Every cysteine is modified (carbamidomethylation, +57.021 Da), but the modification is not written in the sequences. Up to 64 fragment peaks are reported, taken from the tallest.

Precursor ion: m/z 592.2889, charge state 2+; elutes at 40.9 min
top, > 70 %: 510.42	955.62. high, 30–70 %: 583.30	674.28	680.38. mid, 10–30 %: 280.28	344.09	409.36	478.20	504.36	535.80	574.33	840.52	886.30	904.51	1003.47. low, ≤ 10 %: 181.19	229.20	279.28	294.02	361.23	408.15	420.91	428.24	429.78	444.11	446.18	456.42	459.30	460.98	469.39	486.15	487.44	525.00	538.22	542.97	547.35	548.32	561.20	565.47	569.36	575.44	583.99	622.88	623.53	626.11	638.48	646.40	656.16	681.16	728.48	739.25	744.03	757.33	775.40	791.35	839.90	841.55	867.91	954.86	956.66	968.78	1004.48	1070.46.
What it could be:
- LDDCGLTEVR(+6.02) 0.99
Calculated monoisotopic mass: 1182.5646 Da
Error: -1.2 ppm
Share of listed intensity explained: 80%
Bond coverage: 9 of 9
Organism: Mus musculus
Stretches of unproven order: none
Ions assigned: y4 510.42, y8 955.62, y6 680.38, precursor-H2O 2+ 583.30, b6 674.28, y7 840.52, y3 409.36, y2 280.28, b4 504.36, y8 2+ 478.20, b8-H2O 886.30, b9 1003.47, b3 344.09, b8 904.51, y9 2+ 535.80, y5 623.53, b5 561.20, b2 229.20, b4-H2O 486.15, y9 1070.46, b7 775.40, y1 181.19, y8 iso1 956.66, b7-H2O 757.33, b9 iso1 1004.48, y7 iso1 841.55, a6 646.40, y7 2+ 420.91

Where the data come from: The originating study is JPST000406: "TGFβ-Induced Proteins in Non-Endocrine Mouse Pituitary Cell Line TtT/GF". Derived from Mus musculus. The sample: strain: TtT/GF; material: cultured cells; silac mix: vehicle (light) and SB431542 TGFβ receptor I inhibitor (heavy); fraction: fraction 1. Protease used: trypsin. For these measurements the instrument was LTQ Orbitrap. The fragment scans are low resolution (about ±0.5 m/z).